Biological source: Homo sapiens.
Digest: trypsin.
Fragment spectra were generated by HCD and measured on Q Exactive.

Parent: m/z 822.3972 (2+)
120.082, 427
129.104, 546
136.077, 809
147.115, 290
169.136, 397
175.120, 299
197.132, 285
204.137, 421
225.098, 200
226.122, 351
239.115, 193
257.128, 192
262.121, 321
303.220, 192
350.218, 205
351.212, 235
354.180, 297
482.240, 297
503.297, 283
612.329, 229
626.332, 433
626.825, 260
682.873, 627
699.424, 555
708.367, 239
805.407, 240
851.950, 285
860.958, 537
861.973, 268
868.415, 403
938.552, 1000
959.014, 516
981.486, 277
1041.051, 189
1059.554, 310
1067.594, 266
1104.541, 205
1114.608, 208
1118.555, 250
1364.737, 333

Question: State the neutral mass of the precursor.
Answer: 1642.780 Da, i.e. (m/z − 1.00728) × 2.

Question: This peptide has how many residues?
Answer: A total of 15 residues.

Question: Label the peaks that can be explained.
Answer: 147.115 [y1 +K]; 204.137 [y2 +G]; 351.212 [y3 +F]; 708.367 [y8]; 868.415 [y9 +C[+57.0215]]; 981.486 [y10 +I]; 1118.555 [y11 +H]; 262.121 [b2 +FN]; 129.104 [y1-H2O]; 482.240 [y10-H2O²⁺]; 120.082 [imm F]; 136.077 [imm Y]

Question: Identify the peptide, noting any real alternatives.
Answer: FNYTHIC[+57.0215]AGASAFGK (very high, 99%)

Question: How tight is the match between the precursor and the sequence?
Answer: theoretical_mz=822.3854; error=+14.4 ppm.

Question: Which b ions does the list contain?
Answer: b2.